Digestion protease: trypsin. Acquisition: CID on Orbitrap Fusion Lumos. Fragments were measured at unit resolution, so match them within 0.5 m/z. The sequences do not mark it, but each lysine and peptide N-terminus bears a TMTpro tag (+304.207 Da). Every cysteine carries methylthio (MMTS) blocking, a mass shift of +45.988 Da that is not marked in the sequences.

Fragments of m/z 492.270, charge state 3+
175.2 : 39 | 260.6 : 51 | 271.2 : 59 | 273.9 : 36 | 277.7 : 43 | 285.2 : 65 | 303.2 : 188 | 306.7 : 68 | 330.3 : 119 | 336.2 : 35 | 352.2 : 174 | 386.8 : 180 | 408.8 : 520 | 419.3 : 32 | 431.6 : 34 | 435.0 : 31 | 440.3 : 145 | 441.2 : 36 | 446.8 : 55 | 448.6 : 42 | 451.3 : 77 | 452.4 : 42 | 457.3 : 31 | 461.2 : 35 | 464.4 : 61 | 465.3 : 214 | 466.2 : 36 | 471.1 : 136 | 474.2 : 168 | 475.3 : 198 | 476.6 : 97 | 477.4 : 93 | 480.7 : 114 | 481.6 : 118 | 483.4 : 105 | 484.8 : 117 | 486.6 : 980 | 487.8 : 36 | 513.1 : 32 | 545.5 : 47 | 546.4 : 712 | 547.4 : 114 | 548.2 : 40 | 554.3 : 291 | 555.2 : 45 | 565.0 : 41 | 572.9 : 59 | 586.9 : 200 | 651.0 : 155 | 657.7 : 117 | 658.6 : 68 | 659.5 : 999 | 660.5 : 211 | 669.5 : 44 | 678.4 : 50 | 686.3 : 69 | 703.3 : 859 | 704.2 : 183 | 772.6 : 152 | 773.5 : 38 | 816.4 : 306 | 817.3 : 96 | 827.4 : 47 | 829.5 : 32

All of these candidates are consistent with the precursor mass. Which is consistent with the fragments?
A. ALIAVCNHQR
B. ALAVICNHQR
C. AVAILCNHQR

AVAILCNHQR (C).

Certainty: near certain, 99%
Assignments:
y1 175.2
y2-H2O 285.2
y2 303.2
y5²⁺ 352.2
b5²⁺ 386.8
y6²⁺ 408.8
y3 440.3
y3+i 441.2
b2-H2O 457.3
b6²⁺ 461.2
y7²⁺ 465.3
b2 475.3
prec-H2O³⁺ 486.6
b3 546.4
b3+i 547.4
y4 554.3
y4+i 555.2
b8²⁺ 586.9
b9²⁺ 651.0
b4 659.5
b4+i 660.5
y5-NH3 686.3
y5 703.3
y5+i 704.2
b5 772.6
b5+i 773.5
y6 816.4
y6+i 817.3